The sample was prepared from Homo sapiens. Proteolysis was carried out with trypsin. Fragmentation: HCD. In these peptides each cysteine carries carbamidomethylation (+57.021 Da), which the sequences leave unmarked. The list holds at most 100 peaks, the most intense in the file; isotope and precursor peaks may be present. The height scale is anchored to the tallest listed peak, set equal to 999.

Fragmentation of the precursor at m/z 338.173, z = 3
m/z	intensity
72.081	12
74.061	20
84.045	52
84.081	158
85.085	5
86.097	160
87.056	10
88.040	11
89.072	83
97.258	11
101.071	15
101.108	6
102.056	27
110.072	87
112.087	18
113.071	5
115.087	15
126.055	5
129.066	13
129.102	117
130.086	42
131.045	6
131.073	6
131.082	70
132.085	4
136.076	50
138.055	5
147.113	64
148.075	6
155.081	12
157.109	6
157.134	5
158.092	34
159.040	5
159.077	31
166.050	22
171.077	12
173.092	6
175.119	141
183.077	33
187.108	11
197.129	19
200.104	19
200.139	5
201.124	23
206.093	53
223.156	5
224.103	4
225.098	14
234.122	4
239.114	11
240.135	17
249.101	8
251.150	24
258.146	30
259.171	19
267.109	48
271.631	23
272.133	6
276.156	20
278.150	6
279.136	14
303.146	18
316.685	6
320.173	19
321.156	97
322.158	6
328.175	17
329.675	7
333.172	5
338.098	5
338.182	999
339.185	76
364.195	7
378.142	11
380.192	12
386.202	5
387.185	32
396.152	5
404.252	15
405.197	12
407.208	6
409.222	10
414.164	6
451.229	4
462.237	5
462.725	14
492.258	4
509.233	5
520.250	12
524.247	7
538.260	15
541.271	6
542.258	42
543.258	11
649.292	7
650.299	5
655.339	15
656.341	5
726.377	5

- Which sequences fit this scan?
    AQSALHEQ[+0.9840]K (99%)

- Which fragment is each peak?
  {"86.097": "immonium L/I", "84.081": "immonium K-NH3", "129.102": "y1-H2O", "110.072": "immonium H", "147.113": "y1", "84.045": "immonium E-H2O", "542.258": "y4", "130.086": "y1-NH3", "183.077": "b2-NH3", "387.185": "y3-H2O", "258.146": "y2-H2O", "102.056": "immonium E", "271.631": "y4(2+)", "276.156": "y2", "74.061": "y1(2+)", "200.104": "b2", "328.175": "y5(2+)", "655.339": "y5", "101.071": "immonium Q", "462.725": "y8-NH3(2+)", "380.192": "LHE internal", "405.197": "y3", "378.142": "HEQ[+0.9840]-H2O internal", "543.258": "y4 isotope", "409.222": "SALH internal", "524.247": "y4-H2O", "407.208": "y7(2+)", "272.133": "y4(2+) isotope", "101.108": "immonium K", "656.341": "y5 isotope", "396.152": "HEQ[+0.9840] internal", "85.085": "immonium K-NH3 isotope", "462.237": "y8-H2O(2+)", "726.377": "y6", "509.233": "LHEQ[+0.9840] internal", "451.229": "ALHE internal"}

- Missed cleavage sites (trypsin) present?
  Missed sites: 0.

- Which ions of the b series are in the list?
  b2.